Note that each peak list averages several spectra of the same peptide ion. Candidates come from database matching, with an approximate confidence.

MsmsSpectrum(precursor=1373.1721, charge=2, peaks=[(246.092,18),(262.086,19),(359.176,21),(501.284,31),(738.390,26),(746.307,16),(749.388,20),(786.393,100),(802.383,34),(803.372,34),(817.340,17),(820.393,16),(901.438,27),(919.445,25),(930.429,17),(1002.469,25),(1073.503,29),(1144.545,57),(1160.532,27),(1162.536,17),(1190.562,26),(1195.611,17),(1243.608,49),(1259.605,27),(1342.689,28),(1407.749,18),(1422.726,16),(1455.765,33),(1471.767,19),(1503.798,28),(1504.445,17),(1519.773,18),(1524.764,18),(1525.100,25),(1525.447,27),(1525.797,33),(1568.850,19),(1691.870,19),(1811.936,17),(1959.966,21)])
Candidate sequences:
1. NMITGAAQ(ox)MDGAILVVAATDGPMPQTR (confidence 0.99)
Mods: oxidation on Q8
Formula: C114H193N33O39S3
Calculated monoisotopic mass: 2744.3296 Da
Intensity explained: 46%
Bonds covered: 13 of 26
Order not shown by the fragments: N1-M2, T4-Q8, D10-A12, T19-D20, G21-M23, P24-R27
Peaks accounted for:
y4	501.284
y7	786.393
y9	1002.469
y10	1073.503
y11	1144.545
y12	1243.608
y13	1342.689
y14	1455.765
y15	1568.850
y18	1811.936
b2	246.092
b3	359.176
b8	803.372
b20	1959.966

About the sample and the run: Sample origin: Escherichia coli. Precursor fragmentation: HCD.